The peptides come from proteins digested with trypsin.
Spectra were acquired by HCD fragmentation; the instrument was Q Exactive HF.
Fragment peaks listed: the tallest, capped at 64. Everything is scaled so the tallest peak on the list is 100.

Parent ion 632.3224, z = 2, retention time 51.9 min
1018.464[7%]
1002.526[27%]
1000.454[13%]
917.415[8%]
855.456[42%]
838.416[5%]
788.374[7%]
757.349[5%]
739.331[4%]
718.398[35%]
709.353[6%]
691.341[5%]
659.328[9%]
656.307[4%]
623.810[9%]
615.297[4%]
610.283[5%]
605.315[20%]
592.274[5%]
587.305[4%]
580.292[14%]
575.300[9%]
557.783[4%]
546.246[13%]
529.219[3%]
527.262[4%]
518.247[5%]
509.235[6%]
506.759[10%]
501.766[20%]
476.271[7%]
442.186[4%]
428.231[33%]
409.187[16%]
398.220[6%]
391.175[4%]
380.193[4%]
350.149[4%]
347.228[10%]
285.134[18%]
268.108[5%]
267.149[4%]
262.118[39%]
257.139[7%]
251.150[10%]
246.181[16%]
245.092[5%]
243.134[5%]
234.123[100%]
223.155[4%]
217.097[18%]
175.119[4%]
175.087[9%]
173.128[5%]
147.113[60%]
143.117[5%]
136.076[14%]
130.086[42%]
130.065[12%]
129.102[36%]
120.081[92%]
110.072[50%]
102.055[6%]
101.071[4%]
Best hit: NFFHLEETVK [99%]
Calculated mass: 1262.6295 Da; Mass error: +0.6 ppm; Backbone bonds with an ion: 9 of 9; Neutral mass: 1262.630 Da; Residues the ladder does not order: none
Assigned peaks: 102.055 is Imm-E | 110.072 is Imm-H | 120.081 is Imm-F | 129.102 is y1-18 | 130.086 is y1-17 | 147.113 is y1 | 223.155 is int. HL-28 | 234.123 is a2 | 243.134 is int. LE | 245.092 is b2-17 | 246.181 is y2 | 251.150 is int. HL | 257.139 is int. FH-28 | 262.118 is b2 | 285.134 is int. FH | 347.228 is y3 | 380.193 is int. HLE | 391.175 is b3-18 | 398.220 is int. FHL | 409.187 is b3 | 428.231 is y7(2+) | 476.271 is y4 | 501.766 is y8(2+) | 509.235 is int. HLEE | 518.247 is a4 | 527.262 is int. FHLE | 529.219 is b4-17 | 546.246 is b4 | 575.300 is y9(2+) | 587.305 is y5-18 | 605.315 is y5 | 623.810 is prec-17(2+) | 659.328 is b5 | 718.398 is y6 | 788.374 is b6 | 855.456 is y7 | 917.415 is b7 | 1000.454 is b8-18 | 1002.526 is y8 | 1018.464 is b8